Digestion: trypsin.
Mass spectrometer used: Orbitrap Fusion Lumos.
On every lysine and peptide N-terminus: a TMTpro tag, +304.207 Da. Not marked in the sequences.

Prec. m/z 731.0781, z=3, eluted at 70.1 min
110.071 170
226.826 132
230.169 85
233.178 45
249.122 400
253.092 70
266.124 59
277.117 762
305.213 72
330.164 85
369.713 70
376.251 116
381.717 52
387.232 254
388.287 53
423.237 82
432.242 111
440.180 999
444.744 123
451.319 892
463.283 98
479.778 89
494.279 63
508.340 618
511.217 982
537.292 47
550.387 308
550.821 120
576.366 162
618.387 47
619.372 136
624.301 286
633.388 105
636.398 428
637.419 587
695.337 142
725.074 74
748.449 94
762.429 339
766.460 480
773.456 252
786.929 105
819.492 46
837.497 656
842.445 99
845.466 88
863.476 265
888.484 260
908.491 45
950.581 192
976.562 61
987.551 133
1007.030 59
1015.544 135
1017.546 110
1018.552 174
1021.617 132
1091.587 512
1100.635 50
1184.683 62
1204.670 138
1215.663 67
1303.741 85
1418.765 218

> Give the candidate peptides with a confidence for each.
ASLGETIDIVDHQGK - almost certain

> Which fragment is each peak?
110.071: immonium H, 253.092: internal-DH, 266.124: internal-HQ, 305.213: whole tag, 330.164: internal-TID, 376.251: b1, 387.232: y4^2+, 444.744: y5^2+, 451.319: y1, 463.283: b2, 494.279: y6^2+, 508.340: y2, 550.821: y7^2+, 576.366: b3, 618.387: y3-H2O, 619.372: y3-NH3, 633.388: b4, 636.398: y3, 725.074: precursor-H2O^3+, 762.429: b5, 773.456: y4, 842.445: b13^2+, 845.466: b6-H2O, 863.476: b6, 888.484: y5, 908.491: y14^2+, 976.562: b7, 987.551: y6, 1091.587: b8, 1100.635: y7, 1204.670: b9, 1215.663: y8, 1303.741: b10, 1418.765: b11

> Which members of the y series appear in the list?
y1, y2, y3, y4, y5, y6, y7, y8 and y14.

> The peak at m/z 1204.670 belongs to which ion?
m/z 1204.670 is b9: the first 9 residues (ASLGETIDI), charge 1+.

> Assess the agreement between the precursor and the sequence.
We calculate m/z 731.0787, so the error is -0.8 ppm.